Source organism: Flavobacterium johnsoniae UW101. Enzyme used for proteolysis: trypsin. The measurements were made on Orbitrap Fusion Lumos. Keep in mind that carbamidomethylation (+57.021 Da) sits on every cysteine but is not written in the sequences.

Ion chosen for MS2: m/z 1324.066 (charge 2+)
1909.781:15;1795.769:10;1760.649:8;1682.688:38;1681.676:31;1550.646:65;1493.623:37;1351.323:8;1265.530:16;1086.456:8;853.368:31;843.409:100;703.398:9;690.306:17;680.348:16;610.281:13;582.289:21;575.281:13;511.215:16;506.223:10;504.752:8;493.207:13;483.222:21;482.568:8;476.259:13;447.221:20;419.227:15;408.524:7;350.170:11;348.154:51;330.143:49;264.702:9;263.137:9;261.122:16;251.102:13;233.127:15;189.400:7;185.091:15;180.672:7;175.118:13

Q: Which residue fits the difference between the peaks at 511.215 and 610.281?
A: Taking the difference yields 99.066, in agreement with valine (V), residue mass 99.068.

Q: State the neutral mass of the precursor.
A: Evaluating 2 × (m/z − 1.00728) gives 2646.117 Da.

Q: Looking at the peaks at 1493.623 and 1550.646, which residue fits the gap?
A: Observed 57.023, residue mass 57.021, matched to glycine (G).

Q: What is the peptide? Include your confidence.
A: YPSYVQDIMGPMCFDYGFGPFR (prob. 0.99)

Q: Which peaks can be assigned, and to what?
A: 175.118 -> y1, 476.259 -> y4, 680.348 -> y6, 843.409 -> y7, 1265.530 -> y10, 1493.623 -> y12, 1550.646 -> y13, 1681.676 -> y14, 1909.781 -> y16, 261.122 -> b2, 348.154 -> b3, 511.215 -> b4, 610.281 -> b5, 853.368 -> b7, 330.143 -> b3-H2O, 493.207 -> b4-H2O, 233.127 -> a2, 483.222 -> a4, 582.289 -> a5, 185.091 -> int. PS, 251.102 -> int. SY, 263.137 -> int. YV, 350.170 -> int. SYV, 447.221 -> int. PSYV, 506.223 -> int. YVQD, 575.281 -> int. PSYVQ, 690.306 -> int. PSYVQD, 1682.688 -> y14 iso1

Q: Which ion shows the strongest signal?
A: The m/z 843.409 peak is y7, meaning the last 7 residues (YGFGPFR), charge 1+.